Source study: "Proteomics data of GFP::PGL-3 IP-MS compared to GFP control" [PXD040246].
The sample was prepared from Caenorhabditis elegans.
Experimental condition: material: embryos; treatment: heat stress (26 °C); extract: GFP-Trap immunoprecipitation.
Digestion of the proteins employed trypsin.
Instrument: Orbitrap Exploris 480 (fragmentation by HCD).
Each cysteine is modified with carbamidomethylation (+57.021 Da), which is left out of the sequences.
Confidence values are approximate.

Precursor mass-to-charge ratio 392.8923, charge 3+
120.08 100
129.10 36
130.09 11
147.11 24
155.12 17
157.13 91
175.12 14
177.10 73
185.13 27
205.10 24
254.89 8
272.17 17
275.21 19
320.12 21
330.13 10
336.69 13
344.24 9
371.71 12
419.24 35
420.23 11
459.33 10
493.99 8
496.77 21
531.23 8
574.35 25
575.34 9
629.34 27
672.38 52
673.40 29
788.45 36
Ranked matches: {"ALGFDVDLAKK": "confident"}
Calculated monoisotopic mass: 1175.6550 Da; Precursor error: +0.0 ppm; Backbone bonds with an ion: 6 of 10; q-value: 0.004; Observed mass: 1175.655 Da; Stretches of unproven order: A1-L2, G3-F4, D5-V6, L8-A9
Peak identities: 120.08 (imm(F)), 129.10 (y1-H2O), 130.09 (y1-NH3), 147.11 (y1), 157.13 (a2), 177.10 (internal-GF-CO), 185.13 (b2), 205.10 (internal-GF), 275.21 (y2), 320.12 (internal-GFD), 330.13 (internal-DVD), 459.33 (y4), 496.77 (y9²⁺), 574.35 (y5), 788.45 (y7)